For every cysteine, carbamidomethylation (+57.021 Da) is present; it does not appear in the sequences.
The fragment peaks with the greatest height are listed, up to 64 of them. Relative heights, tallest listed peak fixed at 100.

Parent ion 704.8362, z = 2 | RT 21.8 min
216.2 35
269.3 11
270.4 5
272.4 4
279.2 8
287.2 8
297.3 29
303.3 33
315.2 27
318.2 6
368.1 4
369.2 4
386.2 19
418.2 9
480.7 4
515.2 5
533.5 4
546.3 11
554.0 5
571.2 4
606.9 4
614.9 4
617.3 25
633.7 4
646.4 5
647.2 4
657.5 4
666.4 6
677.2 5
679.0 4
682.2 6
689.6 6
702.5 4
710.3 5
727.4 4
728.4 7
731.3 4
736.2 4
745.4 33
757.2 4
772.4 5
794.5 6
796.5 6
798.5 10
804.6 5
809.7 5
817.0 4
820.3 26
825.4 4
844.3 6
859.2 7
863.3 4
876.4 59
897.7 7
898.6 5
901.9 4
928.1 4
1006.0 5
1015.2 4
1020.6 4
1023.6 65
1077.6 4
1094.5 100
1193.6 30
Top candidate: NTVAFMQAQDQR (prob. 99%)
Molecular formula: C58H93N19O20S | Calculated monoisotopic mass: 1407.6565 Da | Error: +1.0 ppm | Intensity explained: 68% | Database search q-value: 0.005 | From protein: Calponin-like protein OV9M (clik-1, Q23050) | Protein positions: 309-320 | Species: Caenorhabditis elegans | Measured neutral mass: 1407.658 Da
Labelled peaks:
  216.2 b2
  287.2 a3
  297.3 b3-H2O
  303.3 y2
  315.2 b3
  368.1 b4-H2O
  369.2 b4-NH3
  386.2 b4
  418.2 y3
  515.2 b5-H2O
  546.3 y4
  617.3 y5
  646.4 b6-H2O
  727.4 y6-H2O
  728.4 y6-NH3
  745.4 y6
  876.4 y7
  1023.6 y8
  1077.6 y9-NH3
  1094.5 y9
  1193.6 y10

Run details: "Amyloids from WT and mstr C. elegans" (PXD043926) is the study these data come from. Taxonomy: Caenorhabditis elegans. Recorded for this sample: strain: N2; genotype: wild type; material: whole worms; time: young adult; extract: amyloid enrichment (water-recovered, NaCl-precipitated insoluble fraction). The protease here was trypsin. Spectra were acquired by HCD fragmentation; the instrument was Orbitrap Fusion Lumos. Fragment masses are of low resolution, good to about 0.5 m/z.